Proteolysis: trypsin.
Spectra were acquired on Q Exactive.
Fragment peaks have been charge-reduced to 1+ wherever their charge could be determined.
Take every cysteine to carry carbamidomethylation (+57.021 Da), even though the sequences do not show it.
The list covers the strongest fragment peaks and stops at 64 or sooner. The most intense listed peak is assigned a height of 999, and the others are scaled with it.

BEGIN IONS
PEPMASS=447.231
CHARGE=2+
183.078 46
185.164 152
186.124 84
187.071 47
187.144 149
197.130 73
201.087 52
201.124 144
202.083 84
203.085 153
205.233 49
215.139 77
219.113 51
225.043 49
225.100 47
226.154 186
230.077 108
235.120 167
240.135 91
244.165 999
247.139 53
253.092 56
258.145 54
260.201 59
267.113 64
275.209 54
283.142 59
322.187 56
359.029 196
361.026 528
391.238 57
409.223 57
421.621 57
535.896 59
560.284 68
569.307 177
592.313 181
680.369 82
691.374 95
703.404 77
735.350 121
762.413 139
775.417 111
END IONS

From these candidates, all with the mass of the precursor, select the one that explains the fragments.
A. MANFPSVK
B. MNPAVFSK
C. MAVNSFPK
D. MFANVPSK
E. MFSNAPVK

MAVNSFPK, choice C.

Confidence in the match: near certain
Peaks accounted for: b2 (203.085); y2-18 (226.154); y2 (244.165); y3 (391.238); y5 (592.313); y6 (691.374); y7 (762.413)